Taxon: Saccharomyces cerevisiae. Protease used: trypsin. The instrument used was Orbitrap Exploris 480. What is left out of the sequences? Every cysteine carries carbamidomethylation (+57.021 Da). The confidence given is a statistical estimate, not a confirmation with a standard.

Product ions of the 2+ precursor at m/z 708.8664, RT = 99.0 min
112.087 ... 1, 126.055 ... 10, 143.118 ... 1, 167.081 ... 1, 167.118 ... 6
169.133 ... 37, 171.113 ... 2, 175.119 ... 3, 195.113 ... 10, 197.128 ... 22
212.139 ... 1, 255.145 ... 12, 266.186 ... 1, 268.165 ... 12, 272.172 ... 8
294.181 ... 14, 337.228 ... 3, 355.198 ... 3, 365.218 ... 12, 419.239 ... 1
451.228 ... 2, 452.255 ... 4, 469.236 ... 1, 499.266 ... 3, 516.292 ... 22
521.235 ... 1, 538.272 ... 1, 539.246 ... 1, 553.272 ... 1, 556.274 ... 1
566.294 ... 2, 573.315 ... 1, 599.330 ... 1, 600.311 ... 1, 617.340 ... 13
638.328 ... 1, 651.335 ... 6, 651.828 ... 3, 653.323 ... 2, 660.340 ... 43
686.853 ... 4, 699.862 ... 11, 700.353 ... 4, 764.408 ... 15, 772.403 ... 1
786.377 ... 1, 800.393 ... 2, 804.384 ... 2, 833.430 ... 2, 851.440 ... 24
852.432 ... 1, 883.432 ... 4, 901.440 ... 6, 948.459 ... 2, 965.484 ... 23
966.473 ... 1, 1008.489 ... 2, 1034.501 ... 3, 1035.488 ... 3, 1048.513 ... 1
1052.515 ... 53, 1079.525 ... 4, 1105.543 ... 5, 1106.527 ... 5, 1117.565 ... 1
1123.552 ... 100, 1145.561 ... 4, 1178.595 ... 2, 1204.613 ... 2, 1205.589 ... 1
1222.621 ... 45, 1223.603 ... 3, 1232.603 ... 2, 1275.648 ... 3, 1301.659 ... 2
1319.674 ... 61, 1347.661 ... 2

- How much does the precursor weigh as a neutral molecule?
  1415.718 Da, which is the difference m/z − 1.00728 multiplied by 2.

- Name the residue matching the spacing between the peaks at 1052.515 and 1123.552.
  Gap: 71.037 | Match: alanine (A) | Residue mass: 71.037

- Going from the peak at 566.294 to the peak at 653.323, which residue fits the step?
  Gap: 87.029 | Match: serine (S) | Residue mass: 87.032

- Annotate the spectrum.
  {"175.119": "y1+ +R", "272.172": "y2+ +P", "419.239": "y3+ +F", "516.292": "y4+ +P", "617.340": "y5+ +T", "764.408": "y6+ +F", "851.440": "y7+ +S", "965.484": "y8+ +N", "1052.515": "y9+ +S", "1123.552": "y10+ +A", "1222.621": "y11+ +V", "1319.674": "y12+ +P", "660.340": "y12++", "195.113": "b2+ +PP", "294.181": "b3+ +V", "365.218": "b4+ +A", "566.294": "b6+ +SN", "653.323": "b7+ +S", "800.393": "b8+ +F", "901.440": "b9+ +T", "1145.561": "b11+ +PF", "255.145": "y2-NH3+", "499.266": "y4-NH3+", "599.330": "y5-H2O+", "600.311": "y5-NH3+", "833.430": "y7-H2O+", "948.459": "y8-NH3+", "1034.501": "y9-H2O+", "1035.488": "y9-NH3+", "1105.543": "y10-H2O+", "1106.527": "y10-NH3+", "553.272": "y10-H2O++", "1204.613": "y11-H2O+", "1205.589": "y11-NH3+", "1301.659": "y12-H2O+", "651.335": "y12-H2O++", "651.828": "y12-NH3++", "883.432": "b9-H2O+", "167.118": "a2+", "266.186": "a3+", "772.403": "a8+", "1117.565": "a11+", "699.862": "precursor-H2O++", "700.353": "precursor-NH3++", "143.118": "VA-CO internal", "169.133": "PV-CO internal", "171.113": "VA internal", "197.128": "PV internal", "268.165": "PVA internal", "355.198": "PVAS internal", "556.274": "PVASNS internal", "112.087": "imm. R-NH3"}

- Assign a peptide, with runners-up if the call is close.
  PPVASNSFTPFPR
How sure: 99%

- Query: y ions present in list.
  y1, y2, y3, y4, y5, y6, y7, y8, y9, y10, y11 and y12.

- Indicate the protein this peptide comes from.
  Dihydrolipoyllysine-residue succinyltransferase component of 2-oxoglutarate dehydrogenase complex, mitochondrial (KGD2, P19262), residues 221 to 233.